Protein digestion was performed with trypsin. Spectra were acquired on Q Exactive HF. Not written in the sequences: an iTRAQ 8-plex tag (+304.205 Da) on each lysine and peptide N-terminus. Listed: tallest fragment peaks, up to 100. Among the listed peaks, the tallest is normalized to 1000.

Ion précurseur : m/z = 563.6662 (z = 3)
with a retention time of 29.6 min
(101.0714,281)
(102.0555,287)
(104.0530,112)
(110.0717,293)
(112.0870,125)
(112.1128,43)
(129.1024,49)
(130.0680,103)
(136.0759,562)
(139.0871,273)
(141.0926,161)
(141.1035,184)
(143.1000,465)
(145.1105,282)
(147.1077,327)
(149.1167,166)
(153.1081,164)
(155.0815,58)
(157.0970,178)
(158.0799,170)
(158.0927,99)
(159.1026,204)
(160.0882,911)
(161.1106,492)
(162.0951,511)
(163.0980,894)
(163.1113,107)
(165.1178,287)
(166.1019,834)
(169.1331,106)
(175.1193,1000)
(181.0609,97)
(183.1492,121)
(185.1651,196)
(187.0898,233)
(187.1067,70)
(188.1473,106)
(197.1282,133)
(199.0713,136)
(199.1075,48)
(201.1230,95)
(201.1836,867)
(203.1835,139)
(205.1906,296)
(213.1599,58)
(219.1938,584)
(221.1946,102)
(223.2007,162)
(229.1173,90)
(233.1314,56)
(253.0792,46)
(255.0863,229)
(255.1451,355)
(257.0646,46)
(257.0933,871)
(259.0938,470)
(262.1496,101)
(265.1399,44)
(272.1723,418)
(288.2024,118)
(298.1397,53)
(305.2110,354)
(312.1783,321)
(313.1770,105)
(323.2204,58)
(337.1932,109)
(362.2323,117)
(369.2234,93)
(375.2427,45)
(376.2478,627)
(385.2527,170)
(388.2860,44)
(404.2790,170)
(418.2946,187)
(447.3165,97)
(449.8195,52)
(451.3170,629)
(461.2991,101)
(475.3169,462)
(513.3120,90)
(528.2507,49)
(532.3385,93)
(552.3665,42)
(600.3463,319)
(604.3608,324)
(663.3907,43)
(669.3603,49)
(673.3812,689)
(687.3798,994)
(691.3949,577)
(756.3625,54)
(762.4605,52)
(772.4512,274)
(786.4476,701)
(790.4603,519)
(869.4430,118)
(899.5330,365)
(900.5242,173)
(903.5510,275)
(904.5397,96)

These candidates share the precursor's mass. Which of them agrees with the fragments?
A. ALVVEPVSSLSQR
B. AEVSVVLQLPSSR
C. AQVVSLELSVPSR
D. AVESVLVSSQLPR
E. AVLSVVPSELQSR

D, AVESVLVSSQLPR. The matched b and y ions number 2 for A, 8 for B, 4 for C, 14 for D and 4 for E.

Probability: 0.99
Peaks accounted for: y1 (175.1193); y6 (687.3798); y7 (786.4476); b4-H2O (673.3812); b1 (376.2478); b4 (691.3949); b5 (790.4603); b2 (475.3169); y2 (272.1723); y8 (899.5330); y2-NH3 (255.1451); cleaved tag (305.2110); b3 (604.3608); y5 (600.3463); immonium E (102.0555); immonium Q (101.0714); b6 (903.5510); b5-H2O (772.4512); y3 (385.2527); immonium R-NH3 (112.0870); y1-NH3 (158.0927); y4 (513.3120); y6-H2O (669.3603)